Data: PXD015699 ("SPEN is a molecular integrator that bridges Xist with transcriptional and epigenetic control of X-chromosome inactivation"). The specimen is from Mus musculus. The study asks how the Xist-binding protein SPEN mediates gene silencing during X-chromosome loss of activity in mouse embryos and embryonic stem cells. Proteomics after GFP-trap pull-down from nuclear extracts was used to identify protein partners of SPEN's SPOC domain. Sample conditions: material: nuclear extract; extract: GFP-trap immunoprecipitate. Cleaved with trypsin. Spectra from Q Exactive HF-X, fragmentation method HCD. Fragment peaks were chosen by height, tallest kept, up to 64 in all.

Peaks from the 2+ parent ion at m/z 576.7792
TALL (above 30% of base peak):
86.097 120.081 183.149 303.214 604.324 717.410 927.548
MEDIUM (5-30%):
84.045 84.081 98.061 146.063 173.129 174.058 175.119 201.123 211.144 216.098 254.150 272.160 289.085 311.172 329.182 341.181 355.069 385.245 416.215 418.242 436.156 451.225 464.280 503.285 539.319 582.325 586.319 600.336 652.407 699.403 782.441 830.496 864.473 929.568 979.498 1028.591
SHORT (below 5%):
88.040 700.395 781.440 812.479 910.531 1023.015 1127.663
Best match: (+42.01)-MDFLWDKR
Confidence: very strong, 99%
Also possible: none found
Modifications: acetylation on the N-terminus | Molecular formula: C53H77N13O14S | Precursor error: +0.4 ppm | Explained intensity: 50% | Backbone bonds with an ion: 7 of 7 | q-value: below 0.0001 | Organism: Mus musculus | Neutral mass: 1151.544 Da | Residues the ladder does not order: none
Fragment annotation: imm. K-NH3 = 84.081, imm. L/I = 86.097, imm. D = 88.040, imm. F = 120.081, a1 = 146.063, b1 = 174.058, y1 = 175.119, b2 = 289.085, y2 = 303.214, y3 = 418.242, b3 = 436.156, y4 = 604.324, y5 = 717.410, y6 = 864.473, y7 = 979.498
Probably mixed in: LSALSQVTPLLTNIEK [z=3] - b2 = 201.123, b3 = 272.160, b4 = 385.245, y4 = 503.285, b6 = 600.336, b7 = 699.403, y7 = 830.496, y8 = 927.548, y10 = 1127.663